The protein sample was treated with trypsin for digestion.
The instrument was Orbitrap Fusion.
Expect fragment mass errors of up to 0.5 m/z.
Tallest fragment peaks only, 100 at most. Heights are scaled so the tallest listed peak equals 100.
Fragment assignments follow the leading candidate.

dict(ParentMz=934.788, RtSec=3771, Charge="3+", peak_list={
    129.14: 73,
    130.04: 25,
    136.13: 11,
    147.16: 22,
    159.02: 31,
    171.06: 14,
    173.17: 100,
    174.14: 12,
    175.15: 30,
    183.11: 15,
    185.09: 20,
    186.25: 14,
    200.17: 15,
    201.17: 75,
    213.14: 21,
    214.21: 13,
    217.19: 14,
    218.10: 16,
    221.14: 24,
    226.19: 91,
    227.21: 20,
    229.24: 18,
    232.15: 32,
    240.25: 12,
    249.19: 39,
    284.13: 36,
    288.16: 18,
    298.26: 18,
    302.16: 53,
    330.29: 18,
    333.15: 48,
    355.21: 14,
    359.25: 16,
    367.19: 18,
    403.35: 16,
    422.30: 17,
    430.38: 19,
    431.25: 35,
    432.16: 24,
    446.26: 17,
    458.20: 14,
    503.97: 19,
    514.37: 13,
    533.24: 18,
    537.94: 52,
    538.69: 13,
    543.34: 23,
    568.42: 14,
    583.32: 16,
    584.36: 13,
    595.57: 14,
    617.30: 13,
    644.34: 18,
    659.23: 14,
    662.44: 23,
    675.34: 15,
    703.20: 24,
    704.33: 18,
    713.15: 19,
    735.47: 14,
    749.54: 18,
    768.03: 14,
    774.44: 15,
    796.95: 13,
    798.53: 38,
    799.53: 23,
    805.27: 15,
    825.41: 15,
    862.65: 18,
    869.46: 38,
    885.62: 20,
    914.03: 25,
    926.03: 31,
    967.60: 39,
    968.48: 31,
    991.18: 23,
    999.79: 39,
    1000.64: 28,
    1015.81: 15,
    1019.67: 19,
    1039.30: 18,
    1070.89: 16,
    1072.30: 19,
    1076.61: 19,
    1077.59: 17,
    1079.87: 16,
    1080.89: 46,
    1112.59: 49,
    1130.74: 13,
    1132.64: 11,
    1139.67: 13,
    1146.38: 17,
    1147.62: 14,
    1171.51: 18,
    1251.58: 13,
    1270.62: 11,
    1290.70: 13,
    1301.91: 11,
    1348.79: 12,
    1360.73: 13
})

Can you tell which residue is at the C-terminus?
It is lysine (K).

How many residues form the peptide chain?
Its length is 25 residues.

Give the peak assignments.
y1 147.16, y2 333.15, y3 446.26, y4 533.24, y6 798.53, y7 869.46, y8++ 503.97, y18++ 999.79, y22++ 1251.58, y23++ 1301.91, b2 201.17, b3 302.16, b7++ 403.35, b15++ 796.95, b16++ 825.41, b18++ 967.60, y1-H2O 129.14, y5-NH3 644.34, b2-H2O 183.11, b3-H2O 284.13, b4-H2O 431.25, a2 173.17, immonium W 159.02, y6 M+1 799.53

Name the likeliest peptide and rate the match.
#1 TVTFMPKPLFGDNGSGM[Oxidation]HAHQSLWK [probable]

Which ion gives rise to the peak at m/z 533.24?
You are looking at y4 at m/z 533.24, which corresponds to the last 4 residues (SLWK), charge 1+.

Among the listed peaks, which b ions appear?
b2, b3, b7, b15, b16 and b18.

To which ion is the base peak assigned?
m/z 173.17 represents a2, namely the first 2 residues (TV), charge 1+, minus CO.

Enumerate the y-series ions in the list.
y1, y2, y3, y4, y6, y7, y8, y18, y22 and y23.